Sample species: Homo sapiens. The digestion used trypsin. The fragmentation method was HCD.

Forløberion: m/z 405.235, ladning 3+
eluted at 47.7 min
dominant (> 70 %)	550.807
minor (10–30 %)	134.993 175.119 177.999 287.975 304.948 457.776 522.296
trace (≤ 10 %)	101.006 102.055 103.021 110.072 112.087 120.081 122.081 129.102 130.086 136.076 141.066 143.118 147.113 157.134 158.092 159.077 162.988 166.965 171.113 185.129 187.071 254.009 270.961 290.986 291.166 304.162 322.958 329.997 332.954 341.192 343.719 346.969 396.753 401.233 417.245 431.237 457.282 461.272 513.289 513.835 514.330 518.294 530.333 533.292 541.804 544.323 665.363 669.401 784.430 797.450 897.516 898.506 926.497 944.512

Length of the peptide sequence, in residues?
It has 10 residues.

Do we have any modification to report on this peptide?
Nope.

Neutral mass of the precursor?
With 1.00728 as the proton mass, (m/z − 1.00728) × 3 = 1212.683 Da.

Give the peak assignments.
102.055 → immonium E
112.087 → immonium R-NH3
143.118 → a2+
158.092 → y1-NH3+
159.077 → int GE-CO
171.113 → b2+
175.119 → y1+
187.071 → int GE
304.162 → y2+
343.719 → y5++
401.233 → y6++
417.245 → y3+
457.776 → y7++
513.289 → y8-H2O++
522.296 → y8++
530.333 → y4+
541.804 → y9-H2O++
550.807 → y9++
669.401 → y5-NH3+
784.430 → y6-NH3+
797.450 → b7+
897.516 → y7-NH3+

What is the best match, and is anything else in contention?
IGELDRLIER (firm)

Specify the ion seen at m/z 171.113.
You are looking at b2+ at m/z 171.113, which corresponds to the first 2 residues (IG), charge 1+.